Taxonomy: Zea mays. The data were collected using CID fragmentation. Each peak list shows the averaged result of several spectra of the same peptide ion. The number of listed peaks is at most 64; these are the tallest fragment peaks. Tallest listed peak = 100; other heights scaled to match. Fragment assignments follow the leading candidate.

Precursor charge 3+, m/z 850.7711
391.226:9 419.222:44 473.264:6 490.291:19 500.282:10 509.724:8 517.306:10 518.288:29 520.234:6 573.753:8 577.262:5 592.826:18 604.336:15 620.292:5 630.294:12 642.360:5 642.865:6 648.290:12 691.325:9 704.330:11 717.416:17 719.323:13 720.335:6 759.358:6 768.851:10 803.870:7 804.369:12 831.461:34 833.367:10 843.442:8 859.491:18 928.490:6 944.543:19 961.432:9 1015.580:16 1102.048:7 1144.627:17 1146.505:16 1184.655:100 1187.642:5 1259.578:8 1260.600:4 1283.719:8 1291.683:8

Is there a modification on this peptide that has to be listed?
No, none.

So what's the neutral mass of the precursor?
Computed: 2549.291 Da. Method: (m/z − 1.00728) × 3.

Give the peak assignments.
500.28 is y4-NH3, 517.31 is y4, 520.23 is b5, 577.26 is b6, 604.34 is y5, 620.29 is a7, 648.29 is b7, 691.33 is a8, 717.42 is y6, 719.32 is b8, 720.34 is b8 iso1, 831.46 is y7, 833.37 is b9, 944.54 is y8, 961.43 is b10, 1015.58 is y9, 1102.05 is y21²⁺, 1144.63 is y10, 1146.51 is b12, 1259.58 is b13, 1260.60 is b13 iso1, 1291.68 is y11

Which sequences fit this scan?
ALYGDGAANQGQLFEALNISALWK, probability 99%